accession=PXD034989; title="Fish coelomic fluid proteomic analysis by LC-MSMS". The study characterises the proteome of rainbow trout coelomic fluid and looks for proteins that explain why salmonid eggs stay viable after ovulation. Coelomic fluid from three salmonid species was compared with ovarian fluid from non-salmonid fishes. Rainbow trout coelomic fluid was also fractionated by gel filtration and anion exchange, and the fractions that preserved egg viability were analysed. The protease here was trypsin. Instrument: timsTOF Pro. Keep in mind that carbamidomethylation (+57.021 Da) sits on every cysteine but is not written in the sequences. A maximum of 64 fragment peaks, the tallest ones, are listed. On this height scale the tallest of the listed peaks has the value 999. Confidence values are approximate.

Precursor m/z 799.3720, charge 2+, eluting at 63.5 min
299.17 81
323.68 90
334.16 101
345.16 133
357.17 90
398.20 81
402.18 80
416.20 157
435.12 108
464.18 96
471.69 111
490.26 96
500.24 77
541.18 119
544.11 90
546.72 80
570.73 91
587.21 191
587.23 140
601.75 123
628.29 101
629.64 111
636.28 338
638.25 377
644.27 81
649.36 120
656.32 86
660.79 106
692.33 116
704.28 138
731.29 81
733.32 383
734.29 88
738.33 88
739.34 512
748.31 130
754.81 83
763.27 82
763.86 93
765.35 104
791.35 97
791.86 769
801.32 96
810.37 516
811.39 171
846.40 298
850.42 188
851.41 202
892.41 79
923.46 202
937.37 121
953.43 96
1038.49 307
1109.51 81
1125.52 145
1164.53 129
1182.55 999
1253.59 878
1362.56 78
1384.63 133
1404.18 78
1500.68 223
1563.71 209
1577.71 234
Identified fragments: 739.34 y(6), 810.37 y(7) +A, 923.46 y(8) +L, 1038.49 y(9) +D, 1125.52 y(10) +S, 1182.55 y(11) +G, 1253.59 y(12) +A, 1384.63 y(13) +M, 345.16 b(3) +VNM, 416.20 b(4) +A, 1164.53 y(11)-H2O
Putative peptide: VNMAGSDLACFDAVK
Certainty: 99%
Modified residues: only the fixed ones
Theoretical neutral mass: 1596.7276 Da
Precursor mass error: +1.1 ppm
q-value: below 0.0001
Observed mass: 1596.729 Da
Order not fixed by the main ion series: V1-N2, C10-K15